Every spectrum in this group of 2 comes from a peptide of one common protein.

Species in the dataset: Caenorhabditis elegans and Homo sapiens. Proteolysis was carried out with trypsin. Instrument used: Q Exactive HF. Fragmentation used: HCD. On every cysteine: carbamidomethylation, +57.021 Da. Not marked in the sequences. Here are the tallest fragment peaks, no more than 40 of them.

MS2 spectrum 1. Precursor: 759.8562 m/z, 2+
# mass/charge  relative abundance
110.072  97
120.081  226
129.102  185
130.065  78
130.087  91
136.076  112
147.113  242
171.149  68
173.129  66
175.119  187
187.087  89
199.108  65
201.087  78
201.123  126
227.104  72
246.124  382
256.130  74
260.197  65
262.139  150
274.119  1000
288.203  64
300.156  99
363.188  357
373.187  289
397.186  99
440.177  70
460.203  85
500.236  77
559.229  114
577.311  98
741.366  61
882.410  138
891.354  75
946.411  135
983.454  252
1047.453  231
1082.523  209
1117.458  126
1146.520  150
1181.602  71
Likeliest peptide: SWVVTGSDDM[+15.9949]HIR, high, 99%
Explained peaks: 110.072 = imm. H; 173.129 = VT-CO internal; 175.119 = y1+; 201.123 = VT internal; 246.124 = a2+; 274.119 = b2+; 288.203 = y2+; 373.187 = b3+; 882.410 = y8-CH4SO+; 946.411 = y8+; 983.454 = y9-CH4SO+; 1047.453 = y9+; 1082.523 = y10-CH4SO+; 1146.520 = y10+

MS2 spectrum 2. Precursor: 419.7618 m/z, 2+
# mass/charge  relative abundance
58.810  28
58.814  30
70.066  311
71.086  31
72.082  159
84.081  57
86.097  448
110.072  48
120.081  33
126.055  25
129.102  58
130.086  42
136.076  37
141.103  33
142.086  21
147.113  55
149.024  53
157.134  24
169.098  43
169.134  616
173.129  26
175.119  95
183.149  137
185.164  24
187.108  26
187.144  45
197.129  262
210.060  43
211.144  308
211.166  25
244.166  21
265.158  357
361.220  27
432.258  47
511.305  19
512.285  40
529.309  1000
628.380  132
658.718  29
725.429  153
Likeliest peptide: IPVPASVR, high, 99%
Explained peaks: 70.066 = imm. P; 72.082 = imm. V; 86.097 = imm. L/I; 141.103 = PA-CO internal; 169.098 = PA internal; 169.134 = PV-CO internal; 175.119 = y1+; 183.149 = a2+; 187.108 = SV internal; 197.129 = PV internal; 211.144 = b2+; 265.158 = y5++; 361.220 = y3+; 432.258 = y4+; 511.305 = y5-H2O+; 512.285 = y5-NH3+; 529.309 = y5+; 628.380 = y6+; 725.429 = y7+

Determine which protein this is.
Probable coatomer subunit beta' (copb-2, Q20168, Caenorhabditis elegans).

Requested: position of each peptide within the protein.
SWVVTGSDDMHIR (70-82), IPVPASVR (820-827).

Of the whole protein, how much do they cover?
They account for 21 of the protein's 1000 residues (2%).